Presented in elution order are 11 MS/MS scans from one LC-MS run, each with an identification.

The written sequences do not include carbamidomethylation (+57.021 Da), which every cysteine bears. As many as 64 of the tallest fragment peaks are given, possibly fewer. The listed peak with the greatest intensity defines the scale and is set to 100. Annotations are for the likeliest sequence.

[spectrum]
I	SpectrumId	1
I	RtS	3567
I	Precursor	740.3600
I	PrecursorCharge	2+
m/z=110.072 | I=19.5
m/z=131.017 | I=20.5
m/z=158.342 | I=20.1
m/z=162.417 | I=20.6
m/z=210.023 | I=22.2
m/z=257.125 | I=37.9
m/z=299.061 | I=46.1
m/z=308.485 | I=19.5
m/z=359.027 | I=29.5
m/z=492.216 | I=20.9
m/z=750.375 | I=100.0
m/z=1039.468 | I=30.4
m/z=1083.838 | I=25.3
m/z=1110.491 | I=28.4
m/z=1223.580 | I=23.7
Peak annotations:
* 750.375 = y6+
* 1039.468 = y9+
* 1110.491 = y10+
* 1223.580 = y11+
* 257.125 = b3+
Top candidate: AGQLASSDPDYSIR
Estimated confidence: 90%
Error: +3.6 ppm
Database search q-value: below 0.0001
Species: Caenorhabditis elegans
Neutral mass: 1478.705 Da

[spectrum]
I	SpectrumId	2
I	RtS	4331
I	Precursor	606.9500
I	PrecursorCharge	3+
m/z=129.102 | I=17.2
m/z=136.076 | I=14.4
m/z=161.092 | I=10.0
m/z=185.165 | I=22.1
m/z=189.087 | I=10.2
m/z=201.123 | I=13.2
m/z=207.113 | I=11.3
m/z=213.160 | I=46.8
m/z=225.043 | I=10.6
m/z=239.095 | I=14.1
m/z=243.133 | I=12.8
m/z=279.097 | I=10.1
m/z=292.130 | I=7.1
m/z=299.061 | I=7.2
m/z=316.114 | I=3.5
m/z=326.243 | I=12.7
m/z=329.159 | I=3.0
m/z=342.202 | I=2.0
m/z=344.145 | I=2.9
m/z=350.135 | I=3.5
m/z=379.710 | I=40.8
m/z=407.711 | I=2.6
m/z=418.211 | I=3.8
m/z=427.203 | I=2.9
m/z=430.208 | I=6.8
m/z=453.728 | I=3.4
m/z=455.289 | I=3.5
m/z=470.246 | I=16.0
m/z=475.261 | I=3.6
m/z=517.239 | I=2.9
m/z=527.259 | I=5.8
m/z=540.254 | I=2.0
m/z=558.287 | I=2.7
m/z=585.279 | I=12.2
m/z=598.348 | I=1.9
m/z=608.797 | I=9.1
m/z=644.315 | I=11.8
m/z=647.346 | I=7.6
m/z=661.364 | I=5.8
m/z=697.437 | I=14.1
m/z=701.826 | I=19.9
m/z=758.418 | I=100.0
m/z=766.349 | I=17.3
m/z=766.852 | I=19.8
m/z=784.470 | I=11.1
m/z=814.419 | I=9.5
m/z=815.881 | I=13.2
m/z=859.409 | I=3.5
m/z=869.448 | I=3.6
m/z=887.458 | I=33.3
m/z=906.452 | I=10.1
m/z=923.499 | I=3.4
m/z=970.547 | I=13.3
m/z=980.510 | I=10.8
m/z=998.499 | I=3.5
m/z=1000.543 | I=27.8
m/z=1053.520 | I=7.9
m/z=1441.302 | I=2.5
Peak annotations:
* 470.246 = y4+
* 585.279 = y5+
* 418.211 = y7++
* 906.452 = y8+
* 453.728 = y8++
* 1053.520 = y9+
* 527.259 = y9++
* 608.797 = y10++
* 644.315 = y11++
* 701.826 = y12++
* 766.349 = y13++
* 815.881 = y14++
* 859.409 = y15++
* 189.087 = b2+
* 161.092 = a2+
* 316.114 = int(EDA)
* 344.145 = int(VED)
* 350.135 = int(DAY)
* 136.076 = imm Y
* 766.852 = y13++ isotope
Top candidate: TSVEDAYFAHLDHTGR
Estimated confidence: 99%
Error: -2.8 ppm
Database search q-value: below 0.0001
Species: Caenorhabditis elegans
Neutral mass: 1817.828 Da

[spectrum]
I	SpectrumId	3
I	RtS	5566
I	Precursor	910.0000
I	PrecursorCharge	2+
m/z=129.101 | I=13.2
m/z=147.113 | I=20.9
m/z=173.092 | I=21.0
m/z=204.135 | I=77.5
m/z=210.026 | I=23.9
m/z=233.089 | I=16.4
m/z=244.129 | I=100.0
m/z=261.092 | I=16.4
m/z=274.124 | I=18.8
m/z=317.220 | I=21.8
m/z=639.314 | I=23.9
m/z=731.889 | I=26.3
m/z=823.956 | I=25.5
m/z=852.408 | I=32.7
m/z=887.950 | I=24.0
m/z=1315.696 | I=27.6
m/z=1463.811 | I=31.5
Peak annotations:
* 147.113 = y1+
* 204.135 = y2+
* 317.220 = y3+
* 731.889 = y13++
* 823.956 = y15++
* 173.092 = b2+
* 244.129 = b3+
* 129.101 = y1-H2O+
Top candidate: TAAIFEDTKNQGLLIGK
Estimated confidence: 90%
Error: -1.8 ppm
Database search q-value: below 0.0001
Species: Caenorhabditis elegans
Neutral mass: 1817.985 Da

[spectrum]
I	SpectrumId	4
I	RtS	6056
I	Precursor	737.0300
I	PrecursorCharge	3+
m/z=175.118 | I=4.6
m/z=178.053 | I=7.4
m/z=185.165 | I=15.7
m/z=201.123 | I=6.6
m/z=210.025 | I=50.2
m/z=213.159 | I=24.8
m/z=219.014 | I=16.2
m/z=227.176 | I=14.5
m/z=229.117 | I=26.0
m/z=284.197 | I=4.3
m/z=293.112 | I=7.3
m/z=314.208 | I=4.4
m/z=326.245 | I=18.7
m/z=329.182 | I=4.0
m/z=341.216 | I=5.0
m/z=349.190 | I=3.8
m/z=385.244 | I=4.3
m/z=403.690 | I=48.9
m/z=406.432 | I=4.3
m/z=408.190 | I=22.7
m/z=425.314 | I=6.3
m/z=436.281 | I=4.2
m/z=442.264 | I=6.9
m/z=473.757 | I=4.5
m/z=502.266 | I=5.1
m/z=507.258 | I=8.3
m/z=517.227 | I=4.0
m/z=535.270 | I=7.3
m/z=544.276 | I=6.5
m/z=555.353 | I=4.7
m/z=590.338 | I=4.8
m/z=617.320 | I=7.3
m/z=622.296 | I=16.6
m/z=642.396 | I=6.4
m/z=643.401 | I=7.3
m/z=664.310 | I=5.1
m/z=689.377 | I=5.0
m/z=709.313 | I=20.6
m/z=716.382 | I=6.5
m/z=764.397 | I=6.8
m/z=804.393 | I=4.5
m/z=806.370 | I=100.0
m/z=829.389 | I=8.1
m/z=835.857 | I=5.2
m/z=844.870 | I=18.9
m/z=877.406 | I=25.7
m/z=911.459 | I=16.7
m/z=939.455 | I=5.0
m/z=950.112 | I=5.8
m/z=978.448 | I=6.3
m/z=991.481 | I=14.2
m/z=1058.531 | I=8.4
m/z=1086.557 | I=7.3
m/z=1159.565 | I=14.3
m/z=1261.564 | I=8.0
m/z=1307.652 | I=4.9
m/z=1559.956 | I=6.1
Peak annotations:
* 408.190 = y3+
* 507.258 = y4+
* 622.296 = y5+
* 709.313 = y6+
* 806.370 = y7+
* 403.690 = y7++
* 877.406 = y8+
* 978.448 = y9+
* 829.389 = y15++
* 229.117 = b2+
* 201.123 = a2+
* 227.176 = int(II)
Top candidate: LDPIIHELENGTAPSDVCTK
Estimated confidence: 90%
Error: -2.3 ppm
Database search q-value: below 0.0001
Species: Caenorhabditis elegans
Neutral mass: 2208.068 Da

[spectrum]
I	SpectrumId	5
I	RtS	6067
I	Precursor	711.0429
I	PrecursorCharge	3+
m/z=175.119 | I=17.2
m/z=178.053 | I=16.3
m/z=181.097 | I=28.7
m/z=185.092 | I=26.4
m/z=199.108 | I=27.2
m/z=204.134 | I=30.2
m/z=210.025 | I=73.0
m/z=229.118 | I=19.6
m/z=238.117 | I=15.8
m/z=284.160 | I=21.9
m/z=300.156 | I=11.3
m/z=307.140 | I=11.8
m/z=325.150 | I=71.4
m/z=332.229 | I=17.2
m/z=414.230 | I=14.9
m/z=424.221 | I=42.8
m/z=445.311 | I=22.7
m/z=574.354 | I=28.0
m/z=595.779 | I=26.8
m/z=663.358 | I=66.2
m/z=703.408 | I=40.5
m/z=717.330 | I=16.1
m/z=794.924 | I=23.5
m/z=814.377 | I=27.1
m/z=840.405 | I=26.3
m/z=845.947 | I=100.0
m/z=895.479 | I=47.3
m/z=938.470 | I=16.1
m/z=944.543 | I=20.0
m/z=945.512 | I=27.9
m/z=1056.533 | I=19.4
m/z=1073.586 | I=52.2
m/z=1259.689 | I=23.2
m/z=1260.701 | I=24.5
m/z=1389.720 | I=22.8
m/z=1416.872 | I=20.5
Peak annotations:
* 204.134 = y2+
* 332.229 = y3+
* 445.311 = y4+
* 574.354 = y5+
* 703.408 = y6+
* 944.543 = y8+
* 1073.586 = y9+
* 1259.689 = y11+
* 794.924 = y14++
* 945.512 = y17++
* 325.150 = b4-H2O+
* 424.221 = b5-H2O+
* 1260.701 = y11+ isotope
Top candidate: SGPTVTTVESVEQLEELKGK
Estimated confidence: 99%
Error: +0.6 ppm
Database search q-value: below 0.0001
Species: Caenorhabditis elegans
Neutral mass: 2130.107 Da

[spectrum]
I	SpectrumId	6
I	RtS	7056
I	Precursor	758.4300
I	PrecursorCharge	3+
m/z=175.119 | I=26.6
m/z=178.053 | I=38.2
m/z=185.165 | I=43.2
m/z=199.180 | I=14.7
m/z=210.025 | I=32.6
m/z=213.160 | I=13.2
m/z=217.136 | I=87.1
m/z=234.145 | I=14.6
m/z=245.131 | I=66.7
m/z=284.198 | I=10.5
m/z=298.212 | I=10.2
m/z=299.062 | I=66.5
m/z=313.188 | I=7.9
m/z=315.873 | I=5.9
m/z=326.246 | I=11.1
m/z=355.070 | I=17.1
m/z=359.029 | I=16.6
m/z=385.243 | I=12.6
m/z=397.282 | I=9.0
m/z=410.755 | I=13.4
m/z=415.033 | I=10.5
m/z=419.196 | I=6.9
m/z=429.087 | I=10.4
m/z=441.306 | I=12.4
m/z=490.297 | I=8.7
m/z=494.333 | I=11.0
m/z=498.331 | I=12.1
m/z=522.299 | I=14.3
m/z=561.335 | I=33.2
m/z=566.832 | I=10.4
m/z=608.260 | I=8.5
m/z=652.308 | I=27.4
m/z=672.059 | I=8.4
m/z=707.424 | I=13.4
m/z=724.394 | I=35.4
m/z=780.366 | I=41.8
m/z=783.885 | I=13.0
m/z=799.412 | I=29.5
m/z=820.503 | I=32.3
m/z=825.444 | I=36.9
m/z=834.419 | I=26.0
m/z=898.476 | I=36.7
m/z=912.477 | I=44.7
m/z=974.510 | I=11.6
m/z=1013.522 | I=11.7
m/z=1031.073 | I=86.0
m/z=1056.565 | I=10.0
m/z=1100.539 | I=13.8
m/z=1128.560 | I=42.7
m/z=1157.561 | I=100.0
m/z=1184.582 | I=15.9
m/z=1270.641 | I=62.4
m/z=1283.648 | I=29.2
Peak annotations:
* 175.119 = y1+
* 490.297 = y4+
* 561.335 = y5+
* 724.394 = y6+
* 825.444 = y7+
* 912.477 = y8+
* 1128.560 = y10+
* 1031.073 = y19++
* 213.160 = b2+
* 820.503 = b8+
* 410.755 = b8++
* 185.165 = a2+
* 326.246 = int(VLI)
Top candidate: VLPGVRPTVLISESTYATTIR
Estimated confidence: 90%
Error: -4.8 ppm
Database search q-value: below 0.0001
Species: Caenorhabditis elegans
Neutral mass: 2272.268 Da

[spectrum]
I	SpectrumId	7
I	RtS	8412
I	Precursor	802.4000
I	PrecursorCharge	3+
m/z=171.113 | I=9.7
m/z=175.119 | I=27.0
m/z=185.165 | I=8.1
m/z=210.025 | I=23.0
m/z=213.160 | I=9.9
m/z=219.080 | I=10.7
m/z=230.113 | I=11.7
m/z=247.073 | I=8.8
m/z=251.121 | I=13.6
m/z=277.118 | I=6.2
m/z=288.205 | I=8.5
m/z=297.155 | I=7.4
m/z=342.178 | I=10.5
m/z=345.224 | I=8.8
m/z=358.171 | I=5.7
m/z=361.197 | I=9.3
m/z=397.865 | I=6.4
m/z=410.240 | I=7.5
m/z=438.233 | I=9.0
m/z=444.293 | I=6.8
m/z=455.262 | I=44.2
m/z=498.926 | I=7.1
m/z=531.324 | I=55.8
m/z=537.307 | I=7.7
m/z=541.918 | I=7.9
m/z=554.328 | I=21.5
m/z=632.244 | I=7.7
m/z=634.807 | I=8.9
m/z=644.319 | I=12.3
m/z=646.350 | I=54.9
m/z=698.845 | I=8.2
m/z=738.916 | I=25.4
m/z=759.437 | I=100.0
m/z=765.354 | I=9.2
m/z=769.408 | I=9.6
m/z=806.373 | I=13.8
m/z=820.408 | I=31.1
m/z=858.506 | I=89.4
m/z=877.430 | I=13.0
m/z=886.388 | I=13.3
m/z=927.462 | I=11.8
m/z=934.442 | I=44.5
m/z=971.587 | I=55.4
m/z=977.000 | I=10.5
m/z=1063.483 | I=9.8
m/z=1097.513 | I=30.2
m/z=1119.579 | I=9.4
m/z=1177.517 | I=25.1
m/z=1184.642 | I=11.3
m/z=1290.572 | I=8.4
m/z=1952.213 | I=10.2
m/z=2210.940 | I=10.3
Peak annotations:
* 175.119 = y1+
* 345.224 = y3+
* 934.442 = y9+
* 1063.483 = y10+
* 1177.517 = y11+
* 277.118 = b2+
* 886.388 = b8-NH3+
Top candidate: EFLANNDVIVINEGANTMDIGR
Estimated confidence: 90%
Error: +3.7 ppm
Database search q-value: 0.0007
Species: Caenorhabditis elegans
Neutral mass: 2404.178 Da

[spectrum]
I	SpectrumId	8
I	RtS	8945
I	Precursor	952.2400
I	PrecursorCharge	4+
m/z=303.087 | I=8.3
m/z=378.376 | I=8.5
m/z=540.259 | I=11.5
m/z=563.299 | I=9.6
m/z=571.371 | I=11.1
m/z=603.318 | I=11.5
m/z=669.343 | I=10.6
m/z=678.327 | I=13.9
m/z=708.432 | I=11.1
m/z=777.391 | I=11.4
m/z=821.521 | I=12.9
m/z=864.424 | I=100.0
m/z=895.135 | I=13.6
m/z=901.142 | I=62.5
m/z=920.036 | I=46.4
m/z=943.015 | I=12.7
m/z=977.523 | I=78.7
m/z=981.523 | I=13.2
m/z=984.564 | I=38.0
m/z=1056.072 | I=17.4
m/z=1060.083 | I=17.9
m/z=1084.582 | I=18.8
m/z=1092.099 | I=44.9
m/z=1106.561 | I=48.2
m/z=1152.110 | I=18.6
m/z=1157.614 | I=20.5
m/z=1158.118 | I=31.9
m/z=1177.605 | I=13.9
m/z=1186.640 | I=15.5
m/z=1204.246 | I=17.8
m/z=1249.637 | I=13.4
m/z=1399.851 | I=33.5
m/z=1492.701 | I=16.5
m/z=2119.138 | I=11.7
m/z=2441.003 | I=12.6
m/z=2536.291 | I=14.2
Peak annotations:
* 563.299 = y5+
* 678.327 = y6+
* 777.391 = y7+
* 864.424 = y8+
* 977.523 = y9+
* 1106.561 = y10+
* 1177.605 = y11+
* 1492.701 = y15+
* 708.432 = b6+
* 821.521 = b7+
* 1399.851 = b12+
* 920.036 = b16++
* 1092.099 = b19++
* 1157.614 = b20++
* 981.523 = b27+++
* 1249.637 = b23-NH3++
* 1158.118 = b20++ isotope
Top candidate: RLEIPVLITNIHPGWVQTDMGGSNAEISVDESVTK
Estimated confidence: 90%
Error: -1.2 ppm
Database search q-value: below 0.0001
Species: Caenorhabditis elegans
Neutral mass: 3804.931 Da

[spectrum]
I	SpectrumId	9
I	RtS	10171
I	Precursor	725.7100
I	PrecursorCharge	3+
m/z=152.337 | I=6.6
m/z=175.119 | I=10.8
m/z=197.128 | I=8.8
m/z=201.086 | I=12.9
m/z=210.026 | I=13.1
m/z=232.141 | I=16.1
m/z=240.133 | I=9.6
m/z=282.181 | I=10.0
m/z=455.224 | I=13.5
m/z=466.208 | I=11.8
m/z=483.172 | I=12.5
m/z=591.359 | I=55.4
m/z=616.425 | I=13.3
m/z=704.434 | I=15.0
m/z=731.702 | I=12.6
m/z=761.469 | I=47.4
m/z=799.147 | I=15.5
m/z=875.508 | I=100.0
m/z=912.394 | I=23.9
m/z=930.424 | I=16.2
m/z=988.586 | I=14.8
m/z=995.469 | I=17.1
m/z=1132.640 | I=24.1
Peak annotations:
* 175.119 = y1+
* 232.141 = y2+
* 591.359 = y5+
* 704.434 = y6+
* 761.469 = y7+
* 875.508 = y8+
* 988.586 = y9+
* 1132.640 = y11+
* 912.394 = b8-H2O+
* 201.086 = int(EA)
Top candidate: QEAEETIEIGSLNGLFVLGR
Estimated confidence: 90%
Error: -6.3 ppm
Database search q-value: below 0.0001
Species: Caenorhabditis elegans
Neutral mass: 2174.108 Da

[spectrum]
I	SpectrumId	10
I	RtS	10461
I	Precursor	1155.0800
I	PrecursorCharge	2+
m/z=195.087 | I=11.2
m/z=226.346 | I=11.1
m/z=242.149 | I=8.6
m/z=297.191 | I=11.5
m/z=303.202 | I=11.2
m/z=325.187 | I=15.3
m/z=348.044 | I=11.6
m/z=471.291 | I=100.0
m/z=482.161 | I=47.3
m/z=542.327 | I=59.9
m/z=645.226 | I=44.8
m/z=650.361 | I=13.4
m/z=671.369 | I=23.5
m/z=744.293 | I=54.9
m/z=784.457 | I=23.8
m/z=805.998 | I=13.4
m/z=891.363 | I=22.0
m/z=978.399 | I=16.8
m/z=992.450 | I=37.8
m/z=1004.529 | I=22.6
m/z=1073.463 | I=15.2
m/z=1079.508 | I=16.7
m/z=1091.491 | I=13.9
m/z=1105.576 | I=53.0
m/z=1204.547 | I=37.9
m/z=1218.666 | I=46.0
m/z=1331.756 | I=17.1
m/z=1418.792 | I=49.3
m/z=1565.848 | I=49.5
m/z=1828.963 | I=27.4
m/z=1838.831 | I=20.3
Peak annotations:
* 303.202 = y3+
* 471.291 = y5+
* 542.327 = y6+
* 671.369 = y7+
* 784.457 = y8+
* 1004.529 = y10+
* 1105.576 = y11+
* 1218.666 = y12+
* 1331.756 = y13+
* 1418.792 = y14+
* 1565.848 = y15+
* 195.087 = b2+
* 482.161 = b5+
* 645.226 = b6+
* 744.293 = b7+
* 891.363 = b8+
* 978.399 = b9+
* 1091.491 = b10+
* 1204.547 = b11+
* 1838.831 = b17+
* 1073.463 = b10-H2O+
* 325.187 = int(PAGV)
Top candidate: HGGDDYVFSLLTGYLEAPAGVK
Estimated confidence: 99%
Error: +3.4 ppm
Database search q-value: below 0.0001
Species: Caenorhabditis elegans
Neutral mass: 2308.145 Da

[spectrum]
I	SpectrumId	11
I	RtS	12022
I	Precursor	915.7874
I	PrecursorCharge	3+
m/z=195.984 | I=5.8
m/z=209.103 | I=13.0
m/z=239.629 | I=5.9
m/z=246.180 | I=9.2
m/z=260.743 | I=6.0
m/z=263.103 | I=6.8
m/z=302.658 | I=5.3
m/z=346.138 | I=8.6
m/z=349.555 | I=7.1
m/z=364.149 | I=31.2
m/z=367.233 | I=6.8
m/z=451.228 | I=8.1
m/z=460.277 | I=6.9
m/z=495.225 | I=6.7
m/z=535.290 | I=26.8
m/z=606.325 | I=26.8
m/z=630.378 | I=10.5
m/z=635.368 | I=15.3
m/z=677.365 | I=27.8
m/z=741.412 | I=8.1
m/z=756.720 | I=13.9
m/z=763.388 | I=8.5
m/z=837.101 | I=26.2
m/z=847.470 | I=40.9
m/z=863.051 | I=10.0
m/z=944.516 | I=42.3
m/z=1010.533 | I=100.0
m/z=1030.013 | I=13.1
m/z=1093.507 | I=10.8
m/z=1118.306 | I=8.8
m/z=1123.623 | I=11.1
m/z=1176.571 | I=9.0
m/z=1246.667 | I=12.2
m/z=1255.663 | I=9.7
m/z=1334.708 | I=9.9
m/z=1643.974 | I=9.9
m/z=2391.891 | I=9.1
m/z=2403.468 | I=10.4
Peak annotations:
* 535.290 = y5+
* 606.325 = y6+
* 677.365 = y7+
* 847.470 = y9+
* 1010.533 = y10+
* 1123.623 = y11+
* 263.103 = b2+
* 364.149 = b3+
* 346.138 = b3-H2O+
Top candidate: FDTMEELVEKANNTIYGLAAGVMTK
Estimated confidence: 90%
Error: +0.1 ppm
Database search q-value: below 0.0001
Species: Caenorhabditis elegans
Neutral mass: 2744.340 Da

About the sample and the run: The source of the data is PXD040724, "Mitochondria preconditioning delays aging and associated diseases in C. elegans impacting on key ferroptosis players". The sample was taken from Caenorhabditis elegans. Sample details: material: whole worms; extract: tryptic digest of worm lysate. Protease for the digest: trypsin. The spectra were recorded on Q Exactive.